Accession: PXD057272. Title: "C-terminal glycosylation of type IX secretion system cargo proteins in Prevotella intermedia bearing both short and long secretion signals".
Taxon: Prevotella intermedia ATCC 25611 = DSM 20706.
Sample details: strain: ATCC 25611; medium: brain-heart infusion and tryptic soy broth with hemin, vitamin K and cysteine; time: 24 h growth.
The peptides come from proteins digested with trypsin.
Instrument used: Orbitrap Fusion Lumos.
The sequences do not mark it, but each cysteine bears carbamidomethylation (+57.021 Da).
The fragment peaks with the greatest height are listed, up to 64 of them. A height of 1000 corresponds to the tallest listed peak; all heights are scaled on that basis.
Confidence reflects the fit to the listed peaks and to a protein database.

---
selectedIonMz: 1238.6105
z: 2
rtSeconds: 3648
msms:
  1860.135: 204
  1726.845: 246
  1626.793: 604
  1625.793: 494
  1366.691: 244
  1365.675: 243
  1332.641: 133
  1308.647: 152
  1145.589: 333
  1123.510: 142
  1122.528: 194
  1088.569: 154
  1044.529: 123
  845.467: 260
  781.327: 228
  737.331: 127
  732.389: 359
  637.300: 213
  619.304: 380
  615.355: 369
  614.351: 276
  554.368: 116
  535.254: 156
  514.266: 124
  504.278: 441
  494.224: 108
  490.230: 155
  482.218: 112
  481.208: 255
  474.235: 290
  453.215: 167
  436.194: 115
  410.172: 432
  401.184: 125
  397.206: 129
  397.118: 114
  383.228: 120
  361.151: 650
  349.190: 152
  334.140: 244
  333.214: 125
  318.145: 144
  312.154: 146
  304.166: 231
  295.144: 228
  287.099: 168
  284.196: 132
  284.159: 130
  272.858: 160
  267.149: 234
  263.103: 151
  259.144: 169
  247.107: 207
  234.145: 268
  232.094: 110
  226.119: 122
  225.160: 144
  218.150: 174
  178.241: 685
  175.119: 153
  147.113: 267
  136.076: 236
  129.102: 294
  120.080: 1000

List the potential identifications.
GVFFDAITPYGYGGWLLDGNVSK 0.99

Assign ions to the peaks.
  147.113 y1
  234.145 y2
  333.214 y3
  504.278 y5
  619.304 y6
  732.389 y7
  845.467 y8
  1088.569 y10
  1145.589 y11
  1308.647 y12
  1365.675 y13
  1625.793 y15
  1726.845 y16
  304.166 b3
  637.300 b6
  129.102 a2
  287.099 DGN internal
  318.145 PYG internal
  334.140 FDA internal
  383.228 AITP internal
  410.172 FFD internal
  481.208 FFDA internal
  120.080 Imm-F
  136.076 Imm-Y
  1626.793 y15+i

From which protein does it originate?
GNAT family N-acetyltransferase (CTM62_01150, A0A2D3L4G2), residues 77 to 99.